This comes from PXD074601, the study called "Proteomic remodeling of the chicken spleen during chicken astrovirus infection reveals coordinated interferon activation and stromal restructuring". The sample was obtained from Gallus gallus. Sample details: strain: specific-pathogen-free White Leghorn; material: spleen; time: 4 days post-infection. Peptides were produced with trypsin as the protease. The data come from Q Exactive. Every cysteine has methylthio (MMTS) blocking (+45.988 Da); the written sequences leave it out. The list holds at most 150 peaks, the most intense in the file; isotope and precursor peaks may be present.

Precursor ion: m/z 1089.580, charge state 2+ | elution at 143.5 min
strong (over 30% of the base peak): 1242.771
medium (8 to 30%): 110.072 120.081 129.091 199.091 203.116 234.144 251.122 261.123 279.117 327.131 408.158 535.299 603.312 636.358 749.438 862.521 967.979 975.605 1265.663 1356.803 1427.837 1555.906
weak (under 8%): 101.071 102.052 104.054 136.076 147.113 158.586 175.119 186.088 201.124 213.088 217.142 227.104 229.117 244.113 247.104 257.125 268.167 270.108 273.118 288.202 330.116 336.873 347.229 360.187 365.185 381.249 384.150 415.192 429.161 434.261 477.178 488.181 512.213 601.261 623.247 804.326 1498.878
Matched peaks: y1+ (147.113) | y2+ (234.144) | y3+ (347.229) | y4+ (434.261) | y6+ (636.358) | y7+ (749.438) | y8+ (862.521) | y9+ (975.605) | y12+ (1242.771) | y13+ (1356.803) | y14+ (1427.837) | y15+ (1498.878) | y16+ (1555.906) | b2+ (279.117) | b3+ (408.158) | b5+ (623.247) | b4-H2O+ (477.178) | b8-H2O+ (804.326) | a2+ (251.122) | int(QG) (186.088) | int(SL) (201.124) | int(QGA) (257.125) | int(PGI) (268.167) | int(SQG) (273.118) | int(PGIL) (381.249) | imm. Q (101.071) | imm. M (104.054) | imm. F (120.081)
Peptide: FMESQGAANPGILILTTSLSK (high, 99%)
Modified residues: none
Calculated mass: 2177.1402 Da
Bonds covered: 15 of 20
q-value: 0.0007
Residues whose order the peaks leave open: F1-M2, S4-Q5, P10-I12